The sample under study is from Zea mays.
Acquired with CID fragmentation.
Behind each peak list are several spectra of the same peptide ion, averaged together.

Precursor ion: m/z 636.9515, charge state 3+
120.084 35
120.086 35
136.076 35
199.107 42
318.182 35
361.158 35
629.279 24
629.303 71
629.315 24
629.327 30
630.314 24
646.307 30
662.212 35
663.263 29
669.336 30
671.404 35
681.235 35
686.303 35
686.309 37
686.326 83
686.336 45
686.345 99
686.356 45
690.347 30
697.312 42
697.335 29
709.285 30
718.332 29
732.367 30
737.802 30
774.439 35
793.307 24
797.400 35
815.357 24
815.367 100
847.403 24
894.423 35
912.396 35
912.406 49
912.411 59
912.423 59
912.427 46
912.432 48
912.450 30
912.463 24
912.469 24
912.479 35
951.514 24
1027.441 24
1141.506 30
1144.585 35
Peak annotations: y5 (629.30), y6 +G (686.33), y7 +E (815.37), y8 +P (912.42), y9 +D (1027.44), y10 +N (1141.51), b3 +GLF (318.18), b6 +YDT (697.31), y8-H2O (894.42), Imm-Y (136.08), y5 isotope (630.31)
Candidates, best first:
1. GLFYDTANDPEGGYYAR [high, 99%]
Molecular formula: C86H117N21O29; Monoisotopic mass: 1907.8326 Da; Intensity explained: 28%; Bond coverage: 8 of 16